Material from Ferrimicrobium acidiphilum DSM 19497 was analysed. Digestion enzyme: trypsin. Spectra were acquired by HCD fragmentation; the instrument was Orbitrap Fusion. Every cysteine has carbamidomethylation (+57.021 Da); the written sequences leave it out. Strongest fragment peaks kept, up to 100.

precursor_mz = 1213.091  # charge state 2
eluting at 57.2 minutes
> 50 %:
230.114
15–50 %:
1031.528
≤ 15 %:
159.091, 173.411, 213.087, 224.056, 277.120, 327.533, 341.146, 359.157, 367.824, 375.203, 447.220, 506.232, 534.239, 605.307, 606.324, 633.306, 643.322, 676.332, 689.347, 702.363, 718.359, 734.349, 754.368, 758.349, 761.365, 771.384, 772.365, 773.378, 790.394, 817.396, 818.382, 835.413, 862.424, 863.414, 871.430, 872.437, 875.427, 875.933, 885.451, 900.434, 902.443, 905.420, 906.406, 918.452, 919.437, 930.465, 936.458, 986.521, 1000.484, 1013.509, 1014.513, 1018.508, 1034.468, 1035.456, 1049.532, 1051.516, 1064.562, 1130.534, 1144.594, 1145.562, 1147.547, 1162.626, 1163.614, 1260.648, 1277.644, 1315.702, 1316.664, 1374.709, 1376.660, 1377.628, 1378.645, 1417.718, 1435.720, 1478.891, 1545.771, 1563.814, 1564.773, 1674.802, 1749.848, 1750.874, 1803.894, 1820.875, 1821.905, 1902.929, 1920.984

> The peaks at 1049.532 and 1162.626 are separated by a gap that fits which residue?
A gap of 113.094 fits leucine or isoleucine (L/I), residue mass 113.084.

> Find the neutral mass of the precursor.
The value is 2424.167 Da, the product of (m/z − 1.00728) and 2.

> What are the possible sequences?
LFNMVETTILDGTQWAVFEPN
Confidence: 99%

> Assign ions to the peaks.
immonium W (159.091) | y2-NH3 (213.087) | y2 (230.114) | internal-FE (277.120) | y3-H2O (341.146) | y3 (359.157) | b3 (375.203) | y4 (506.232) | b5 (605.307) | y6 (676.332) | b6 (734.349) | b7-H2O (817.396) | b7-NH3 (818.382) | b7 (835.413) | y7 (862.424) | b8-H2O (918.452) | b8-NH3 (919.437) | b8 (936.458) | b9-H2O (1031.528) | b9 (1049.532) | y10-H2O (1130.534) | b10-H2O (1144.594) | b10 (1162.626) | b11 (1277.644) | b12-H2O (1316.664) | y12 (1376.660) | b13-H2O (1417.718) | b13 (1435.720) | b14-H2O (1545.771) | y15-NH3 (1674.802) | b15 (1749.848) | b16-NH3 (1803.894) | b16 (1820.875) | b17-NH3 (1902.929)

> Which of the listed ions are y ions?
y2, y3, y4, y6, y7 and y12.